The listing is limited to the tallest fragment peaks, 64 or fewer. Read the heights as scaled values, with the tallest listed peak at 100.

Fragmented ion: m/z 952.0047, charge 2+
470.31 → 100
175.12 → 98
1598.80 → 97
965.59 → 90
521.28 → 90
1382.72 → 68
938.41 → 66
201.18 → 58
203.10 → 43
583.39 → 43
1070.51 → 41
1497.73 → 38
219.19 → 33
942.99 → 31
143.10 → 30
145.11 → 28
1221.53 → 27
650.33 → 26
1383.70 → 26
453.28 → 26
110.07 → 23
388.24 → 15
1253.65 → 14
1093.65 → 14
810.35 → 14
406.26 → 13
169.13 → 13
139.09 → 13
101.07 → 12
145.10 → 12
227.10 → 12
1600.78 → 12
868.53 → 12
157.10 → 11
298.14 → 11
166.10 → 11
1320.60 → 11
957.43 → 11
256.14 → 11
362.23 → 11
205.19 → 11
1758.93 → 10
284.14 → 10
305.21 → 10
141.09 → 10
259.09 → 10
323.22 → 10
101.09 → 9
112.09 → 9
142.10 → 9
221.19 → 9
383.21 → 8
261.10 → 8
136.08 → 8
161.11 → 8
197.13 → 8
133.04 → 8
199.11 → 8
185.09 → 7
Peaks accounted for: 175.12 = y1+ +R; 470.31 = y4+ +PVV; 583.39 = y5+ +L; 868.53 = y7+ +WV; 965.59 = y8+ +P; 1093.65 = y9+ +Q; 1253.65 = y10+ +C[Carbamidomethyl]; 1382.72 = y11+ +E; 1497.73 = y12+ +D; 406.26 = b1+ +[iTRAQ8plex]-T; 521.28 = b2+ +D; 650.33 = b3+ +E; 810.35 = b4+ +C[Carbamidomethyl]; 938.41 = b5+ +Q; 1221.53 = b7+ +PW; 1320.60 = b8+ +V; 453.28 = y4-NH3+; 942.99 = precursor-H2O++; 169.13 = internal PV-CO; 197.13 = internal PV; 256.14 = internal PW-CO; 284.14 = internal PW; 383.21 = internal PWV; 101.07 = imm. Q; 112.09 = imm. R-NH3; 133.04 = imm. C(cam); 305.21 = cleaved tag
Hits:
1. [iTRAQ8plex]-TDEC[Carbamidomethyl]QPWVLPVVR	99%
Modified residues: an iTRAQ 8-plex tag on the N-terminus and carbamidomethylation on C4
Molecular formula: C78[13C]7H135N22[15N]O24S
Theoretical neutral mass: 1901.9976 Da
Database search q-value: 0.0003
Species: Ctenopharyngodon idella
Neutral mass: 1901.995 Da

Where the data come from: enzyme=trypsin. Instrument: Q Exactive.